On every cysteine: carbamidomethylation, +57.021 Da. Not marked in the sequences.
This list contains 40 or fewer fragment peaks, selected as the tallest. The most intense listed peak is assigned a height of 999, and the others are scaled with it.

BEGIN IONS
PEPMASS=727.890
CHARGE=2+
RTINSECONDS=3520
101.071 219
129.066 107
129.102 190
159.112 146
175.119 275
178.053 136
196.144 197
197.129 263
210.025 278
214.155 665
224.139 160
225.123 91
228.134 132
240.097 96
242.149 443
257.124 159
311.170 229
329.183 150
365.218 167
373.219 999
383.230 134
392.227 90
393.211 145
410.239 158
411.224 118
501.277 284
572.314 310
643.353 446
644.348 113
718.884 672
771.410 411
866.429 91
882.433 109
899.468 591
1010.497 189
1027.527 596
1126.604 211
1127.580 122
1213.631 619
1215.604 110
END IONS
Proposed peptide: QLSVQQQAAQPTR [almost certain, 99%]
Mods: none
Bond coverage: 10 of 12
From protein: YTH domain-containing family protein 2 (YTHDF2, Q9Y5A9)
Residues: 338-350
Precursor neutral mass: 1453.765 Da
Residues the ladder does not order: Q1-L2, P11-T12
Labelled peaks: a1 = 101.071, y1 = 175.119, a2 = 214.155, b2-H2O = 224.139, b2-NH3 = 225.123, internal-VQ = 228.134, b2 = 242.149, internal-QQ = 257.124, b3-H2O = 311.170, b3 = 329.183, y3 = 373.219, b4-H2O = 410.239, b4-NH3 = 411.224, y4 = 501.277, y5 = 572.314, y6 = 643.353, p-H2O 2+ = 718.884, y7 = 771.410, b8-NH3 = 866.429, y8 = 899.468, y9-NH3 = 1010.497, y9 = 1027.527, y10 = 1126.604, y11 = 1213.631

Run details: The sample is from Homo sapiens. Conditions of this sample: strain: primary erythroid progenitor (CFU-E) cells; material: whole cell lysate; clinical group: healthy donor; treatment: unstimulated, growth factor deprived; method: label-free LC-MS/MS, Q Exactive. The fragmentation method was HCD.